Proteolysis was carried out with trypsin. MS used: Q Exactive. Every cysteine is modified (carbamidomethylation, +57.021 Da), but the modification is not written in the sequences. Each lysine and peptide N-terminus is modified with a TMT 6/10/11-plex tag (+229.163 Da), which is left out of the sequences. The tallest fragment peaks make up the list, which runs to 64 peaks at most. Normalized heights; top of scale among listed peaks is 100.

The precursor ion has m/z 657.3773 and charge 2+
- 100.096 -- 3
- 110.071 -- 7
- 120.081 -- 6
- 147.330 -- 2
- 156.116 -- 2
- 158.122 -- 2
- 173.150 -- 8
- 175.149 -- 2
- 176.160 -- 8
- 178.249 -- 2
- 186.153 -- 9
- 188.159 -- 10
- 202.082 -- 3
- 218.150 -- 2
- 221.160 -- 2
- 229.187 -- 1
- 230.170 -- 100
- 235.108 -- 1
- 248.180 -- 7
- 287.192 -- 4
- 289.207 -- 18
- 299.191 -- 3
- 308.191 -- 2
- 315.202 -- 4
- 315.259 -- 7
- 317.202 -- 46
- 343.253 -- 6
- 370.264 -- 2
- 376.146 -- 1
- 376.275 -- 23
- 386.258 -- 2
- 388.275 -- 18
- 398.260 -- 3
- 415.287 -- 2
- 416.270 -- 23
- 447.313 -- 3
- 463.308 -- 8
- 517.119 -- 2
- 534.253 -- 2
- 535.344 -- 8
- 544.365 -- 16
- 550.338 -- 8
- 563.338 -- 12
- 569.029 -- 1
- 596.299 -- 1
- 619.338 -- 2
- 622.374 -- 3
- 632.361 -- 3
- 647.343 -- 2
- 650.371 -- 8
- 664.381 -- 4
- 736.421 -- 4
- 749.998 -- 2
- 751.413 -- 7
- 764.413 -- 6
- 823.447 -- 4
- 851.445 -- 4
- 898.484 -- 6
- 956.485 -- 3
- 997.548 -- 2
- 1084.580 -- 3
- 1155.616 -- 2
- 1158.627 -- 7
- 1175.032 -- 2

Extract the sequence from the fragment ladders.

Precursor m/z 657.3773, charge 2+, neutral mass 1312.740 Da.

Stepping through the y ions from the C-terminus, beginning from water plus a proton (19.018):
y1 376.275: +357.257 = K(+229.16)
y2 463.308: +87.033 = S
y3 550.338: +87.030 = S
y4 664.381: +114.043 = N
y5 751.413: +87.032 = S
y6 898.484: +147.071 = F
y7 997.548: +99.064 = V
How far from the last y ion to MH+? 316.20 = S with the terminal +229.16

From a start of one proton (1.007), the b ions read from the N-terminal end:
b1 317.202: +316.195 = S with the terminal +229.16
b2 416.270: +99.068 = V
b3 563.338: +147.068 = F
b4 650.371: +87.033 = S
b5 764.413: +114.042 = N
b6 851.445: +87.032 = S
MH+ - H2O - last b ion: 444.29 = a gap that could be K(+229.16) + S

The matching sequence is SVFSNSSK, which has a calculated mass of 1312.739 Da.

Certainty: 0.99
Assignments: 120.08 Imm-F, 202.08 SN internal, 230.17 whole tag, 235.11 FS internal, 289.21 a1, 317.20 b1, 376.15 SNSS internal, 376.28 y1, 388.28 a2, 398.26 b2-H2O, 416.27 b2, 463.31 y2, 535.34 a3, 550.34 y3, 563.34 b3, 622.37 a4, 632.36 b4-H2O, 650.37 b4, 664.38 y4, 736.42 a5, 751.41 y5, 764.41 b5, 823.45 a6, 851.45 b6, 898.48 y6, 997.55 y7